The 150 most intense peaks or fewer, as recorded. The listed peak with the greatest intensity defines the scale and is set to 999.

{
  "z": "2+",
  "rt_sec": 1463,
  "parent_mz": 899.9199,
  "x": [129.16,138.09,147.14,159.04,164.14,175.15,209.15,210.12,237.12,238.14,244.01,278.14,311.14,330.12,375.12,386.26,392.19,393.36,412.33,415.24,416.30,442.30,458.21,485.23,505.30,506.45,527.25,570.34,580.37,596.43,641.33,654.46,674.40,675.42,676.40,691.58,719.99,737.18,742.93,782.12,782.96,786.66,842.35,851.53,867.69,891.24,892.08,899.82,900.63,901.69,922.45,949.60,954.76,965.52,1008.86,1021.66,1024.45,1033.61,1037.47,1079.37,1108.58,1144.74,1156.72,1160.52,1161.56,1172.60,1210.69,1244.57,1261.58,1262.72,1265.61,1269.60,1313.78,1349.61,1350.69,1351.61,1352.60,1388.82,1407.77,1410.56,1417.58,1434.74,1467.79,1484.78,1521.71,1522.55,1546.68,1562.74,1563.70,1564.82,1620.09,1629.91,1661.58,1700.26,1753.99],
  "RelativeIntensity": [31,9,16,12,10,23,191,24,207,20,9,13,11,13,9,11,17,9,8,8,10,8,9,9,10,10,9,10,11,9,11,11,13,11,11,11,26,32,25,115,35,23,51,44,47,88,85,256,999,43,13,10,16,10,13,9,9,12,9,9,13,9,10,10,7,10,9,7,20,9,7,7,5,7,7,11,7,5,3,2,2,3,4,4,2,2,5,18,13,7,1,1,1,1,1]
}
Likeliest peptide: HVPNSNNNSSGWLNMK
Probability correct: 99%
PTMs: none
Molecular formula: C75H115N25O25S
Calculated monoisotopic mass: 1797.8217 Da
Error: +2.0 ppm
Intensity explained: 27%
Bonds covered: 8 of 15
Protein match: Pleckstrin homology domain-containing family G member 3 (Plekhg3, Q4VAC9)
Residues: 57-72
Interpreted peaks: y1-H2O 129.16, y1 147.14, Imm-W 159.04, a2 209.15, b2 237.12, y2 278.14, y3-NH3 375.12, y3 392.19, y4 505.30, y5-NH3 674.40, y14++ 782.12, p-H2O++ 891.24, y8 922.45, b11 1108.58, y12 1351.61, y12 M+1 1352.60, b13 1407.77, b14 1521.71, b14 M+1 1522.55, y14 1562.74, y14 M+1 1563.70

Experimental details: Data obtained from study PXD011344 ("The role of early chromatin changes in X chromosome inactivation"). The sample derives from Mus musculus. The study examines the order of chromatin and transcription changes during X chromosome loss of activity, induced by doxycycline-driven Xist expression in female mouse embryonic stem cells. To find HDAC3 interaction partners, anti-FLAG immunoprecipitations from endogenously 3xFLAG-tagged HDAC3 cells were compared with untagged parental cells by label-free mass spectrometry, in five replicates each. Protease: trypsin. Fragment spectra were generated by HCD and measured on Orbitrap Fusion. Low-resolution MS/MS; allow 0.5 m/z on fragment masses.